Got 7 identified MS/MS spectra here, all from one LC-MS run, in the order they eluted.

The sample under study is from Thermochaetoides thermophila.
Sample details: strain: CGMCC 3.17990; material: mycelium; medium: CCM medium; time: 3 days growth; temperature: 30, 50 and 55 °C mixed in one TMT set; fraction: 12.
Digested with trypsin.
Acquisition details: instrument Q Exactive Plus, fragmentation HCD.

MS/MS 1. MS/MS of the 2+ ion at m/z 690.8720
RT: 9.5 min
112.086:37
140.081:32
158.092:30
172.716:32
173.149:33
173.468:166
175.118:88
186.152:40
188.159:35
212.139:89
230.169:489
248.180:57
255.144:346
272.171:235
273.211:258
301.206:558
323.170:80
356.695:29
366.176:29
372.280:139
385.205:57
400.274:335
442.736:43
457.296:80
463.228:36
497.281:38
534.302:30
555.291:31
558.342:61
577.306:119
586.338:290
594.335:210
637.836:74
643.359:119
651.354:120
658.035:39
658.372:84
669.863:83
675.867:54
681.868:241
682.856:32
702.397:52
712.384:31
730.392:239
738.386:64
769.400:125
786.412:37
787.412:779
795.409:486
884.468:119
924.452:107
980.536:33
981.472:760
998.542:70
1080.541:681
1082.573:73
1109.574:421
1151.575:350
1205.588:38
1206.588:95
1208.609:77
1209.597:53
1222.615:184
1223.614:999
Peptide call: (tmt)-AVGEGSGPPQPR - 0.99
Peak assignments:
112.086:37 = immonium R-17
140.081:32 = unassigned
158.092:30 = y1-17
172.716:32 = unassigned
173.149:33 = unassigned
173.468:166 = unassigned
175.118:88 = y1
186.152:40 = unassigned
188.159:35 = unassigned
212.139:89 = unassigned
230.169:489 = intact tag
248.180:57 = unassigned
255.144:346 = y2-17
272.171:235 = y2
273.211:258 = a1
301.206:558 = b1
323.170:80 = int(PPQ)
356.695:29 = unassigned
366.176:29 = unassigned
372.280:139 = a2
385.205:57 = unassigned
400.274:335 = b2
442.736:43 = unassigned
457.296:80 = b3
463.228:36 = unassigned
497.281:38 = y4
534.302:30 = unassigned
555.291:31 = unassigned
558.342:61 = a4
577.306:119 = y5-17
586.338:290 = b4
594.335:210 = y5
637.836:74 = unassigned
643.359:119 = b5
651.354:120 = y6
658.035:39 = unassigned
658.372:84 = unassigned
669.863:83 = unassigned
675.867:54 = unassigned
681.868:241 = p-18^2
682.856:32 = unassigned
702.397:52 = a6
712.384:31 = b6-18
730.392:239 = b6
738.386:64 = y7
769.400:125 = b7-18
786.412:37 = unassigned
787.412:779 = b7
795.409:486 = y8
884.468:119 = b8
924.452:107 = y9
980.536:33 = unassigned
981.472:760 = y10
998.542:70 = unassigned
1080.541:681 = y11
1082.573:73 = unassigned
1109.574:421 = b10
1151.575:350 = unassigned
1205.588:38 = unassigned
1206.588:95 = unassigned
1208.609:77 = unassigned
1209.597:53 = unassigned
1222.615:184 = unassigned
1223.614:999 = unassigned

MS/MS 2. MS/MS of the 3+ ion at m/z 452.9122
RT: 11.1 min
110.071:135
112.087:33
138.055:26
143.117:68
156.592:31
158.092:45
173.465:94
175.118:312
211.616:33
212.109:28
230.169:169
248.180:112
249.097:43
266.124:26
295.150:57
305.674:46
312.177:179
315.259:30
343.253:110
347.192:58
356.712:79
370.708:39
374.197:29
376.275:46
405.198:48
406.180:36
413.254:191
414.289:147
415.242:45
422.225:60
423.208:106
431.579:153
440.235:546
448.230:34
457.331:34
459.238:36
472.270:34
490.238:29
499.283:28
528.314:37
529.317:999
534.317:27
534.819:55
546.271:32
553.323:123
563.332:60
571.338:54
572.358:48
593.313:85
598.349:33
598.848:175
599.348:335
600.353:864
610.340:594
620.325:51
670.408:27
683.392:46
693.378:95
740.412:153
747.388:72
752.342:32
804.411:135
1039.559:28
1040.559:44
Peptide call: (tmt)-LADAM(ox)GIQHR - 0.99
Peak assignments:
110.071:135 = immonium H
112.087:33 = immonium R-17
138.055:26 = unassigned
143.117:68 = unassigned
156.592:31 = y2^2
158.092:45 = y1-17
173.465:94 = unassigned
175.118:312 = y1
211.616:33 = unassigned
212.109:28 = y3-17^2
230.169:169 = intact tag
248.180:112 = unassigned
249.097:43 = unassigned
266.124:26 = int(QH)
295.150:57 = y2-17
305.674:46 = y5^2
312.177:179 = y2
315.259:30 = a1
343.253:110 = b1
347.192:58 = unassigned
356.712:79 = unassigned
370.708:39 = unassigned
374.197:29 = unassigned
376.275:46 = unassigned
405.198:48 = unassigned
406.180:36 = unassigned
413.254:191 = unassigned
414.289:147 = b2
415.242:45 = unassigned
422.225:60 = y3-18
423.208:106 = y3-17
431.579:153 = p-64^3
440.235:546 = y3
448.230:34 = unassigned
457.331:34 = unassigned
459.238:36 = unassigned
472.270:34 = unassigned
490.238:29 = unassigned
499.283:28 = unassigned
528.314:37 = unassigned
529.317:999 = b3
534.317:27 = unassigned
534.819:55 = unassigned
546.271:32 = unassigned
553.323:123 = y4
563.332:60 = unassigned
571.338:54 = unassigned
572.358:48 = a4
593.313:85 = y5-17
598.349:33 = unassigned
598.848:175 = unassigned
599.348:335 = unassigned
600.353:864 = b4
610.340:594 = y5
620.325:51 = unassigned
670.408:27 = unassigned
683.392:46 = b5-64
693.378:95 = y6-64
740.412:153 = b6-64
747.388:72 = b5
752.342:32 = unassigned
804.411:135 = b6
1039.559:28 = unassigned
1040.559:44 = unassigned

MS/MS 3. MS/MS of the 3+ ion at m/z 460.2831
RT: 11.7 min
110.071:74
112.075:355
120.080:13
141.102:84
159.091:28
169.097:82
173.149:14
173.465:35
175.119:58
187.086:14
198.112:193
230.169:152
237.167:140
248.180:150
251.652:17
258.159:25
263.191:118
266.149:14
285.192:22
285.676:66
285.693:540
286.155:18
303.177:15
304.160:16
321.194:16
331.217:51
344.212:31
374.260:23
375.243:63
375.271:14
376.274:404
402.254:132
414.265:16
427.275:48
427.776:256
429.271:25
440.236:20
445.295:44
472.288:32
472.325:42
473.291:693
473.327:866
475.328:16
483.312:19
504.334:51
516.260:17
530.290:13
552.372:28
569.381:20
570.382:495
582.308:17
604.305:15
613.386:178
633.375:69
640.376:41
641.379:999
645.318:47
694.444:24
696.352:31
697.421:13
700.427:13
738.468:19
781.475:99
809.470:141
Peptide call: (tmt)-TAAPAPAPPK(tmt) - 0.90
Peak assignments:
110.071:74 = unassigned
112.075:355 = unassigned
120.080:13 = unassigned
141.102:84 = int(AP-28)
159.091:28 = unassigned
169.097:82 = int(AP)
173.149:14 = unassigned
173.465:35 = unassigned
175.119:58 = unassigned
187.086:14 = unassigned
198.112:193 = unassigned
230.169:152 = intact tag
237.167:140 = y2^2
248.180:150 = unassigned
251.652:17 = unassigned
258.159:25 = unassigned
263.191:118 = unassigned
266.149:14 = int(PAP)
285.192:22 = unassigned
285.676:66 = unassigned
285.693:540 = y3^2
286.155:18 = unassigned
303.177:15 = unassigned
304.160:16 = unassigned
321.194:16 = unassigned
331.217:51 = b1
344.212:31 = unassigned
374.260:23 = a2
375.243:63 = unassigned
375.271:14 = unassigned
376.274:404 = y1
402.254:132 = b2
414.265:16 = unassigned
427.275:48 = unassigned
427.776:256 = unassigned
429.271:25 = unassigned
440.236:20 = unassigned
445.295:44 = a3
472.288:32 = unassigned
472.325:42 = unassigned
473.291:693 = b3
473.327:866 = y2
475.328:16 = unassigned
483.312:19 = unassigned
504.334:51 = unassigned
516.260:17 = unassigned
530.290:13 = unassigned
552.372:28 = y3-18
569.381:20 = unassigned
570.382:495 = y3
582.308:17 = unassigned
604.305:15 = unassigned
613.386:178 = a5
633.375:69 = unassigned
640.376:41 = unassigned
641.379:999 = b5
645.318:47 = unassigned
694.444:24 = unassigned
696.352:31 = unassigned
697.421:13 = unassigned
700.427:13 = unassigned
738.468:19 = y5
781.475:99 = a7
809.470:141 = b7

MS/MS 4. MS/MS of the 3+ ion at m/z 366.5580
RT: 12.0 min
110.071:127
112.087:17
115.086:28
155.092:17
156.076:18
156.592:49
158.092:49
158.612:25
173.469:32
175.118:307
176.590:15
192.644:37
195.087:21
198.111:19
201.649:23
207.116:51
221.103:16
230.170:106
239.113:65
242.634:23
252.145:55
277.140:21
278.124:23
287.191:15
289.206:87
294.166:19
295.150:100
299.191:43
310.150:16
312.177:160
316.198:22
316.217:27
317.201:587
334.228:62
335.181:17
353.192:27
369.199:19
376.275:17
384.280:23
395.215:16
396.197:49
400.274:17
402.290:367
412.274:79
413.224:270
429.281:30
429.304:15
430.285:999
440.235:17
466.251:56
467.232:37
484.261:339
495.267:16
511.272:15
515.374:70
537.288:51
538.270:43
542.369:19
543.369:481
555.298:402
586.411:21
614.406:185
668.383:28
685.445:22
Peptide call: (tmt)-SILAATHR - 0.99
Peak assignments:
110.071:127 = immonium H
112.087:17 = immonium R-17
115.086:28 = unassigned
155.092:17 = unassigned
156.076:18 = unassigned
156.592:49 = y2^2
158.092:49 = y1-17
158.612:25 = unassigned
173.469:32 = unassigned
175.118:307 = y1
176.590:15 = unassigned
192.644:37 = unassigned
195.087:21 = unassigned
198.111:19 = y3-18^2
201.649:23 = unassigned
207.116:51 = y3^2
221.103:16 = int(TH-18)
230.170:106 = intact tag
239.113:65 = int(TH)
242.634:23 = y4^2
252.145:55 = unassigned
277.140:21 = unassigned
278.124:23 = unassigned
287.191:15 = unassigned
289.206:87 = a1
294.166:19 = y2-18
295.150:100 = y2-17
299.191:43 = unassigned
310.150:16 = int(ATH)
312.177:160 = y2
316.198:22 = unassigned
316.217:27 = unassigned
317.201:587 = b1
334.228:62 = unassigned
335.181:17 = unassigned
353.192:27 = unassigned
369.199:19 = unassigned
376.275:17 = unassigned
384.280:23 = unassigned
395.215:16 = y3-18
396.197:49 = y3-17
400.274:17 = unassigned
402.290:367 = a2
412.274:79 = b2-18
413.224:270 = y3
429.281:30 = unassigned
429.304:15 = unassigned
430.285:999 = b2
440.235:17 = unassigned
466.251:56 = y4-18
467.232:37 = y4-17
484.261:339 = y4
495.267:16 = unassigned
511.272:15 = unassigned
515.374:70 = a3
537.288:51 = y5-18
538.270:43 = y5-17
542.369:19 = unassigned
543.369:481 = b3
555.298:402 = y5
586.411:21 = a4
614.406:185 = b4
668.383:28 = y6
685.445:22 = b5

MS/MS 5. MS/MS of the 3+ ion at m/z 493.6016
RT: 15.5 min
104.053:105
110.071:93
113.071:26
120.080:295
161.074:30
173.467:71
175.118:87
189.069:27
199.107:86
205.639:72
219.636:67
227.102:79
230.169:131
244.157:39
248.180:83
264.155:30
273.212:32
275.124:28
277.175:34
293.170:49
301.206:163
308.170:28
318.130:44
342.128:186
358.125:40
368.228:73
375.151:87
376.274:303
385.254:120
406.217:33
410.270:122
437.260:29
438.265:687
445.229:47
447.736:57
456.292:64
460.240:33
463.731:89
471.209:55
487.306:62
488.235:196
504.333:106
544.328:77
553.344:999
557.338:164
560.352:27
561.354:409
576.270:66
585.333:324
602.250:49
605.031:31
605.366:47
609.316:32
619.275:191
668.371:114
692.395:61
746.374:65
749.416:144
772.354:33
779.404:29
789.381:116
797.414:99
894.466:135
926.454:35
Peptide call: (tmt)-AHFPEDPAPIR - 0.99
Peak assignments:
104.053:105 = unassigned
110.071:93 = immonium H
113.071:26 = unassigned
120.080:295 = immonium F
161.074:30 = unassigned
173.467:71 = unassigned
175.118:87 = y1
189.069:27 = unassigned
199.107:86 = int(PE-28)
205.639:72 = unassigned
219.636:67 = b2^2
227.102:79 = int(PE)
230.169:131 = intact tag
244.157:39 = unassigned
248.180:83 = unassigned
264.155:30 = unassigned
273.212:32 = a1
275.124:28 = unassigned
277.175:34 = y5^2
293.170:49 = b3^2
301.206:163 = b1
308.170:28 = unassigned
318.130:44 = unassigned
342.128:186 = int(PED)
358.125:40 = unassigned
368.228:73 = y3-17
375.151:87 = unassigned
376.274:303 = unassigned
385.254:120 = y3
406.217:33 = b5^2
410.270:122 = a2
437.260:29 = unassigned
438.265:687 = b2
445.229:47 = unassigned
447.736:57 = y8^2
456.292:64 = y4
460.240:33 = unassigned
463.731:89 = b6^2
471.209:55 = unassigned
487.306:62 = unassigned
488.235:196 = unassigned
504.333:106 = unassigned
544.328:77 = unassigned
553.344:999 = y5
557.338:164 = a3
560.352:27 = unassigned
561.354:409 = unassigned
576.270:66 = unassigned
585.333:324 = b3
602.250:49 = unassigned
605.031:31 = unassigned
605.366:47 = unassigned
609.316:32 = unassigned
619.275:191 = unassigned
668.371:114 = y6
692.395:61 = unassigned
746.374:65 = unassigned
749.416:144 = unassigned
772.354:33 = unassigned
779.404:29 = y7-18
789.381:116 = unassigned
797.414:99 = y7
894.466:135 = y8
926.454:35 = b6

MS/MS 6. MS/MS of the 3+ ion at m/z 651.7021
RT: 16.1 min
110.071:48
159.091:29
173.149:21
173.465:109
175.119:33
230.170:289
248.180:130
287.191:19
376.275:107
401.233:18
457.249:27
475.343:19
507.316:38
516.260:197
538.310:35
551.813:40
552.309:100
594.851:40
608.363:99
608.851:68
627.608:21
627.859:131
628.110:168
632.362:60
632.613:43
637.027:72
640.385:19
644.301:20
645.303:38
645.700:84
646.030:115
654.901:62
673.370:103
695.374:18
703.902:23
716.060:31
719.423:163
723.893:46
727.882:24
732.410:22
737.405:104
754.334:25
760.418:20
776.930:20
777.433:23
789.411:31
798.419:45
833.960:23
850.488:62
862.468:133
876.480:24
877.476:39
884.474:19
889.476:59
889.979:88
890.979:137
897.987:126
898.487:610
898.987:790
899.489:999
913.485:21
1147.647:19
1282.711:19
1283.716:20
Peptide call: (tmt)-GNDETK(tmt)IETMK(tmt) - 0.99
Peak assignments:
110.071:48 = unassigned
159.091:29 = unassigned
173.149:21 = unassigned
173.465:109 = unassigned
175.119:33 = unassigned
230.170:289 = intact tag
248.180:130 = unassigned
287.191:19 = b1
376.275:107 = y1
401.233:18 = b2
457.249:27 = unassigned
475.343:19 = unassigned
507.316:38 = y2
516.260:197 = b3
538.310:35 = unassigned
551.813:40 = unassigned
552.309:100 = b6^2
594.851:40 = unassigned
608.363:99 = y3
608.851:68 = b7^2
627.608:21 = unassigned
627.859:131 = unassigned
628.110:168 = unassigned
632.362:60 = unassigned
632.613:43 = unassigned
637.027:72 = unassigned
640.385:19 = unassigned
644.301:20 = unassigned
645.303:38 = b4
645.700:84 = p-18^3
646.030:115 = p-17^3
654.901:62 = y7^2
673.370:103 = b8^2
695.374:18 = unassigned
703.902:23 = unassigned
716.060:31 = unassigned
719.423:163 = y8^2
723.893:46 = b9^2
727.882:24 = unassigned
732.410:22 = unassigned
737.405:104 = y4
754.334:25 = unassigned
760.418:20 = unassigned
776.930:20 = y9^2
777.433:23 = y9^2 13C
789.411:31 = b10^2
798.419:45 = unassigned
833.960:23 = y10^2
850.488:62 = y5
862.468:133 = unassigned
876.480:24 = unassigned
877.476:39 = unassigned
884.474:19 = unassigned
889.476:59 = unassigned
889.979:88 = unassigned
890.979:137 = unassigned
897.987:126 = unassigned
898.487:610 = unassigned
898.987:790 = unassigned
899.489:999 = unassigned
913.485:21 = unassigned
1147.647:19 = unassigned
1282.711:19 = unassigned
1283.716:20 = unassigned

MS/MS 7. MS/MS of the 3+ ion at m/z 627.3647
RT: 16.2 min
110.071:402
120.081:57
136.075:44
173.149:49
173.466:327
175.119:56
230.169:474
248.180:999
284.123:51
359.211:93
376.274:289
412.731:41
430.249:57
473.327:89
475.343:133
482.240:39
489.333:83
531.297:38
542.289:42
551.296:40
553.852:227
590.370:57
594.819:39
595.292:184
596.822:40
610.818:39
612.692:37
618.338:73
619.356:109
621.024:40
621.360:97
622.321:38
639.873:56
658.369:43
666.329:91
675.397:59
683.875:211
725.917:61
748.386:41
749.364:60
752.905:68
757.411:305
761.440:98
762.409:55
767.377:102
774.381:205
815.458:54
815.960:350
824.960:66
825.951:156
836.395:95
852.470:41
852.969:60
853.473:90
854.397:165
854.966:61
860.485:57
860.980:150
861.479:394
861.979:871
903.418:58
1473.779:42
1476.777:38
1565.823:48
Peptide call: (tmt)-EATAGDEMLK(tmt)K(tmt) - 0.99
Peak assignments:
110.071:402 = unassigned
120.081:57 = unassigned
136.075:44 = unassigned
173.149:49 = unassigned
173.466:327 = unassigned
175.119:56 = unassigned
230.169:474 = intact tag
248.180:999 = unassigned
284.123:51 = unassigned
359.211:93 = b1
376.274:289 = y1
412.731:41 = unassigned
430.249:57 = b2
473.327:89 = unassigned
475.343:133 = unassigned
482.240:39 = unassigned
489.333:83 = y4^2
531.297:38 = b3
542.289:42 = unassigned
551.296:40 = unassigned
553.852:227 = y5^2
590.370:57 = unassigned
594.819:39 = unassigned
595.292:184 = unassigned
596.822:40 = unassigned
610.818:39 = unassigned
612.692:37 = unassigned
618.338:73 = unassigned
619.356:109 = unassigned
621.024:40 = unassigned
621.360:97 = p-18^3
622.321:38 = unassigned
639.873:56 = y7^2
658.369:43 = unassigned
666.329:91 = unassigned
675.397:59 = y8^2
683.875:211 = unassigned
725.917:61 = y9^2
748.386:41 = unassigned
749.364:60 = unassigned
752.905:68 = b10^2
757.411:305 = unassigned
761.440:98 = y10^2
762.409:55 = unassigned
767.377:102 = unassigned
774.381:205 = b6
815.458:54 = unassigned
815.960:350 = unassigned
824.960:66 = unassigned
825.951:156 = unassigned
836.395:95 = unassigned
852.470:41 = unassigned
852.969:60 = unassigned
853.473:90 = unassigned
854.397:165 = unassigned
854.966:61 = unassigned
860.485:57 = unassigned
860.980:150 = unassigned
861.479:394 = unassigned
861.979:871 = unassigned
903.418:58 = b7
1473.779:42 = unassigned
1476.777:38 = unassigned
1565.823:48 = unassigned